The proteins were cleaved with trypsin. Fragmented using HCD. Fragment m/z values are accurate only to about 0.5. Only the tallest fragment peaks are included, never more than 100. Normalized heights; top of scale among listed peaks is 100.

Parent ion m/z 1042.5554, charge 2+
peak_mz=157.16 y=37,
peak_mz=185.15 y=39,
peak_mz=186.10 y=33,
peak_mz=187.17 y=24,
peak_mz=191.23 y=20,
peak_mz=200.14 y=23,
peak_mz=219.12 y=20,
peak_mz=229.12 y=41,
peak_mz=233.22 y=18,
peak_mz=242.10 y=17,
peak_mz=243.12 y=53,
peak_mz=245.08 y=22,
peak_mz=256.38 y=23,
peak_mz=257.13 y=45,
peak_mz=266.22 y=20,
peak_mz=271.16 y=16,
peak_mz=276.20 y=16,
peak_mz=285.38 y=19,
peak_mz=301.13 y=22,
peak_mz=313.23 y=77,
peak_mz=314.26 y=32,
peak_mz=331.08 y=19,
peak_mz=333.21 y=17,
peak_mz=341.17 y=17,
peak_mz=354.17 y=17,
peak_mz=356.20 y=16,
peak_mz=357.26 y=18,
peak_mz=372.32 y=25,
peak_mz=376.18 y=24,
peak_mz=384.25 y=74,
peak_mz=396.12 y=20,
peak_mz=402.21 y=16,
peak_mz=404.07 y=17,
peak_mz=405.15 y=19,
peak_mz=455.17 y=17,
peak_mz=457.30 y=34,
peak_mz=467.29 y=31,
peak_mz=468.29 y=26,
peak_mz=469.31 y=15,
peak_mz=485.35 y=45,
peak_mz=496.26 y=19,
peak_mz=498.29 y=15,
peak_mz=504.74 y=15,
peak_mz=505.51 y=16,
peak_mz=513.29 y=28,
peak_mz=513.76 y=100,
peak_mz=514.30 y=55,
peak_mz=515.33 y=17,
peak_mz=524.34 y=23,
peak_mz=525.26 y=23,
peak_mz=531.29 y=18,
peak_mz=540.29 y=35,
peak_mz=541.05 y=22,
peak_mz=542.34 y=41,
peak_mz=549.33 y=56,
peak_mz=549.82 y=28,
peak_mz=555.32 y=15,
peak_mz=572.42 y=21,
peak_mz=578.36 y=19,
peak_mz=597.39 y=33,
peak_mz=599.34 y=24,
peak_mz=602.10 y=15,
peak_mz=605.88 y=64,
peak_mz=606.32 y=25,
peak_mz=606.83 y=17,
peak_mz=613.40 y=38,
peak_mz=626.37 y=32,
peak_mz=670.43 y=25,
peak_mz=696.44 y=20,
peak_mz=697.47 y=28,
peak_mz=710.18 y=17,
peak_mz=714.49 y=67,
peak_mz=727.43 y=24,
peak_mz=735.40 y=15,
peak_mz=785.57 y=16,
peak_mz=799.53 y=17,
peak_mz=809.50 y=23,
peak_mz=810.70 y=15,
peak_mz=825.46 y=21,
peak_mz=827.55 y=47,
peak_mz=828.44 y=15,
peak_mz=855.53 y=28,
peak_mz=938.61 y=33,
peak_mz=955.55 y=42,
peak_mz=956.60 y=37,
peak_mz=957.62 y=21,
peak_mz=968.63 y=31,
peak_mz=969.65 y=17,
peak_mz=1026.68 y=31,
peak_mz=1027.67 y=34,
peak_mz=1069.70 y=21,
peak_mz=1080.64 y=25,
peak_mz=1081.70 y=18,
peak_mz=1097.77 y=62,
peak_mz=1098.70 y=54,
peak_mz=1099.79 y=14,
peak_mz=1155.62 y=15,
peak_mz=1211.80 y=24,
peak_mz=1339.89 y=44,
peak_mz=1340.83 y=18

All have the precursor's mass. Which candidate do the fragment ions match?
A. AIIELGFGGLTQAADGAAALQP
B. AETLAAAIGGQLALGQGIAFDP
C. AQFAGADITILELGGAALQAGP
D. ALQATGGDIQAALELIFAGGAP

D - ALQATGGDIQAALELIFAGGAP.

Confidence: firm, 99%
Fragment assignments:
157.16 → a2
185.15 → b2
187.17 → y2
301.13 → y4
313.23 → b3
354.17 → y5-18
356.20 → a4
372.32 → y5
384.25 → b4
457.30 → a5
467.29 → b5-18
485.35 → b5
524.34 → b6-18
525.26 → b6-17
542.34 → b6
599.34 → b7
696.44 → b8-18
697.47 → b8-17
714.49 → b8
727.43 → y8-18
799.53 → a9
809.50 → b9-18
810.70 → b9-18 M+1
827.55 → b9
828.44 → b9 M+1
938.61 → b10-17
955.55 → b10
1026.68 → b11
1080.64 → b12-17
1081.70 → b12-17 M+1
1097.77 → b12
1098.70 → b12 M+1
1339.89 → b14
1340.83 → b14 M+1